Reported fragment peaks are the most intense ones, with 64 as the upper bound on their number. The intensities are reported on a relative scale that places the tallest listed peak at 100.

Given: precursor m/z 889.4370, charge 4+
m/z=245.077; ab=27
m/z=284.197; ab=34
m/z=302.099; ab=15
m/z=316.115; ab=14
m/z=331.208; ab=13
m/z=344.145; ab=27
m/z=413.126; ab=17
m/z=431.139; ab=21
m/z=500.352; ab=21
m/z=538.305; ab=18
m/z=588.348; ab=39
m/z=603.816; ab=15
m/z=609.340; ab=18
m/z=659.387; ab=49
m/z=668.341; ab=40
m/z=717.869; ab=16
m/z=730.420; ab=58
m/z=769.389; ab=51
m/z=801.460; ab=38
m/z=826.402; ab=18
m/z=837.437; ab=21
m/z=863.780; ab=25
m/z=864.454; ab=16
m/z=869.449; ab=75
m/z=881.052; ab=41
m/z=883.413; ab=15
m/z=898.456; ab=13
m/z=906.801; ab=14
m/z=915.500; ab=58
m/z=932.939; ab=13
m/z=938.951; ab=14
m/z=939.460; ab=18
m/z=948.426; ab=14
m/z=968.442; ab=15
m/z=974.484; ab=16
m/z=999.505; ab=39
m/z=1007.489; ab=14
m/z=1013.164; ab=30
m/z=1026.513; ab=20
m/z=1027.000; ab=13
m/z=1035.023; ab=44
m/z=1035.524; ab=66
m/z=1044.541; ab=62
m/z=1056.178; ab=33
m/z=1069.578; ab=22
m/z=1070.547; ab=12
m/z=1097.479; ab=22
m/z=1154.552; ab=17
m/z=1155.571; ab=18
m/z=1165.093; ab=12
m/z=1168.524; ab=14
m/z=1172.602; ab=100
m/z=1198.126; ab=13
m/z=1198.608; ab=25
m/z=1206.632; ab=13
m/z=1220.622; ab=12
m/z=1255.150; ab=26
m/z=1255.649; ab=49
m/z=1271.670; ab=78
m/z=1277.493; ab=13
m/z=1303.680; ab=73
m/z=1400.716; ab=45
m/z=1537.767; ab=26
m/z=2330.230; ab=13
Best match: (ac)-ISVEDADEPPMFLAPSYIHEVQENAAAGTVVGR
Posterior probability: 90%
Other candidates: n/a
Calculated mass: 3553.7035 Da
Explained intensity: 50%
Backbone bonds with an ion: 14 of 32
From protein: Cadherin-11 (CDH11, P55287)
Taxon: Homo sapiens
Precursor neutral mass: 3553.719 Da
What each peak is:
| m/z | ion |
|---|---|
| 1172.602 | y12 |
| 1271.670 | y13 |
| 1035.524 | y20++ 13C |
| 1044.541 | y11 |
| 915.500 | y10 |
| 730.420 | y8 |
| 769.389 | y15++ |
| 659.387 | y7 |
| 1400.716 | y14 |
| 1035.023 | y20++ |
| 999.505 | y19++ |
| 588.348 | y6 |
| 801.460 | y9 |
| 344.145 | int. VED |
| 245.077 | int. ED |
| 1537.767 | y15 |
| 431.139 | int. EDAD |
| 1155.571 | y12-NH3 |
| 302.099 | int. DAD |
| 316.115 | int. EDA |
| 898.456 | y17-H2O++ |
| 331.208 | y3 |
| 1165.093 | y22++ |

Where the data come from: The sample was sourced from Homo sapiens. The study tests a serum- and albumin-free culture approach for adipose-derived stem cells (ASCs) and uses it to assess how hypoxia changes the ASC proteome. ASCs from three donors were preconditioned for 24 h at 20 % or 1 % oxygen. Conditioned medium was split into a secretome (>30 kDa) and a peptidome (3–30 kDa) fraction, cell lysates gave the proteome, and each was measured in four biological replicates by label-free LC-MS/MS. Sample details: strain: primary adipose-derived stem cells; medium: StemPro E8 serum- and albumin-free medium; time: 24 h preconditioning; method: nanoUPLC C18 reversed phase, Q Exactive Plus, positive mode, label-free. Digestion: trypsin. Dissociation method: HCD.